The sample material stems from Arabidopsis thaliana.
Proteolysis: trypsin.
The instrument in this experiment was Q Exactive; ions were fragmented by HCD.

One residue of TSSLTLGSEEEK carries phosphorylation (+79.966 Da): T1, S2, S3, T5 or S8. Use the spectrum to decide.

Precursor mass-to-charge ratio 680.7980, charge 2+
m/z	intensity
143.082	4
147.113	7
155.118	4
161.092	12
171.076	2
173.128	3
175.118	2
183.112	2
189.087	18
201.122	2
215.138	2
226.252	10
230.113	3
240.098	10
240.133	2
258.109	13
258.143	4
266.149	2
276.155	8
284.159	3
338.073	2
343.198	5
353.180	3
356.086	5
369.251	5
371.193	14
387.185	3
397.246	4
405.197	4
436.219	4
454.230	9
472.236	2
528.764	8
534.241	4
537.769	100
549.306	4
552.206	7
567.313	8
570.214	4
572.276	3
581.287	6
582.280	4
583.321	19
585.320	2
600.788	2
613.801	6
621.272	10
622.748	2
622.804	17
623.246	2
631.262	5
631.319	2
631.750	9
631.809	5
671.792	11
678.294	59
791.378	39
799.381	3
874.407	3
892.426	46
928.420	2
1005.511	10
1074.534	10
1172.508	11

The modification sits at S3, so the peptide is TSS(ph)LTLGSEEEK. Localization to S3 is in line with b2+ at 189.087 and y10+ at 1172.508; localization to S2 is not. Ion(s) b2+ at 189.087 and y10+ at 1172.508: match for S3, no match for T1. Evidence: b3+ at 356.086, y8+ at 892.426 and y9+ at 1005.511. Fits S3. Does not fit T5.

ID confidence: 99%
Matched peaks: y1+ at 147.113 | y2+ at 276.155 | y3+ at 405.197 | y4+ at 534.241 | y5+ at 621.272 | y6+ at 678.294 | y7+ at 791.378 | y8+ at 892.426 | y9+ at 1005.511 | y10+ at 1172.508 | b2+ at 189.087 | b3+ at 356.086 | b5+ at 570.214 | y2-H2O+ at 258.143 | y3-H2O+ at 387.185 | y8-H2O+ at 874.407 | y10-H3PO4+ at 1074.534 | y10-H3PO4++ at 537.769 | y11-H3PO4++ at 581.287 | b2-H2O+ at 171.076 | b3-H3PO4+ at 258.109 | b3-H2O+ at 338.073 | b4-H3PO4+ at 371.193 | b5-H3PO4+ at 472.236 | b5-H2O+ at 552.206 | b6-H3PO4+ at 585.320 | a2+ at 161.092 | parent-H3PO4++ at 631.809 | parent-H2O++ at 671.792 | LT internal at 215.138